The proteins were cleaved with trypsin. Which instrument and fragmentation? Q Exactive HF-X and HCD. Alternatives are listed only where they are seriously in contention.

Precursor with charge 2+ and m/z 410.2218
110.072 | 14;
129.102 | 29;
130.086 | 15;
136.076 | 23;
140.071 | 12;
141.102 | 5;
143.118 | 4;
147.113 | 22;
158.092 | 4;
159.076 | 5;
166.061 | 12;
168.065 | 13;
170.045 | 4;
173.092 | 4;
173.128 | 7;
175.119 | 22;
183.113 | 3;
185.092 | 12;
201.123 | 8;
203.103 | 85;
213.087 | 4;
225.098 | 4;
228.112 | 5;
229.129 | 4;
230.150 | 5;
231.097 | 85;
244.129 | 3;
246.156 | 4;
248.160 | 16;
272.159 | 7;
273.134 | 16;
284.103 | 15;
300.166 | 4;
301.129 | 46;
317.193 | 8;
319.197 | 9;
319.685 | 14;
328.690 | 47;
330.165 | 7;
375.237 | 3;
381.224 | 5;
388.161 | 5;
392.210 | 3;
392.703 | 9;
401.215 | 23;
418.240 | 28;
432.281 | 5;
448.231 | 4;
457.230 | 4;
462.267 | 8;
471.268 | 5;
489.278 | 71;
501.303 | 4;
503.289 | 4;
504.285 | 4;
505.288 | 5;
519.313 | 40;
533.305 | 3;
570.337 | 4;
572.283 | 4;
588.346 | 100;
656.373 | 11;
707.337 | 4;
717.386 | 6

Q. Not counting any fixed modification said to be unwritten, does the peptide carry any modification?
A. None.

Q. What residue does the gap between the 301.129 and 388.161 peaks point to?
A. Taking the difference yields 87.032, in agreement with serine (S), residue mass 87.032.

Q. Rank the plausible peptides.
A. {"YHSLATK": "99%"}

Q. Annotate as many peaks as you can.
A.
mz,ion
328.690,y6(2+)
301.129,b2
519.313,y5
129.102,y1-H2O
401.215,p-H2O(2+)
136.076,Imm-Y
147.113,y1
273.134,a2
248.160,y2
130.086,y1-NH3
110.072,Imm-H
319.685,y6-H2O(2+)
656.373,y6
319.197,y3
272.159,internal SLA
432.281,y4
388.161,b3
230.150,y2-H2O
501.303,y5-H2O
572.283,b5